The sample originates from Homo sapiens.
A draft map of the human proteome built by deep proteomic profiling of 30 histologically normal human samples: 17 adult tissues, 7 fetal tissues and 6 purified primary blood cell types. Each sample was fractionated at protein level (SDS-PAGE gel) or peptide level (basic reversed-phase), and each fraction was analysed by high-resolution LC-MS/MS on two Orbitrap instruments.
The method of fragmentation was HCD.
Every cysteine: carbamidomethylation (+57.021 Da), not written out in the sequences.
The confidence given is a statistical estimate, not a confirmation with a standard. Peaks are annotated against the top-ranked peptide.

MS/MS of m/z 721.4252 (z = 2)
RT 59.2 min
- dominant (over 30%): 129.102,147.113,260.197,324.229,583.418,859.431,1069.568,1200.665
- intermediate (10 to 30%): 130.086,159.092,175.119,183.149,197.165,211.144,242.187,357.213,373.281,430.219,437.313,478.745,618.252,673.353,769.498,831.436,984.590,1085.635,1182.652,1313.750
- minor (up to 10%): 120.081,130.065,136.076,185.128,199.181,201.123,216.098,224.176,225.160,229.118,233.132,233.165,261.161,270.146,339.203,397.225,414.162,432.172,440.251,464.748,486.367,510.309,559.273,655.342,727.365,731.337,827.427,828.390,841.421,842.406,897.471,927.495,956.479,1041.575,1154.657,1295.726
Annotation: y1 (147.113), y2 (260.197), y3 (373.281), y4 (486.367), y5 (583.418), y6 (769.498), y8 (984.590), y9 (1085.635), y10 (1200.665), y11 (1313.750), b2 (242.187), b3 (357.213), b6 (673.353), b7 (859.431), b7++ (430.219), b8 (956.479), b8++ (478.745), b9 (1069.568), b10 (1182.652), b11 (1295.726), y1-H2O (129.102), y1-NH3 (130.086), b2-H2O (224.176), b2-NH3 (225.160), b3-H2O (339.203), b4-H2O (440.251), b6-H2O (655.342), b7-H2O (841.421), b7-NH3 (842.406), a7 (831.436), a9 (1041.575), a10 (1154.657), internal PL-CO (183.149), internal LD-CO (201.123), internal PL (211.144), internal SQ (216.098), internal LD (229.118), internal PLL (324.229), internal WPL (397.225), internal DTSQ (432.172), internal PLLL (437.313), internal WPLL (510.309), W immonium (159.092)
Top hit: KLDTSQWPLLLK
How sure: 0.99
Precursor error: +1.2 ppm
Bonds covered: 10 of 11
Species: Homo sapiens
Neutral mass: 1440.836 Da
Residues whose order the peaks leave open: S5-Q6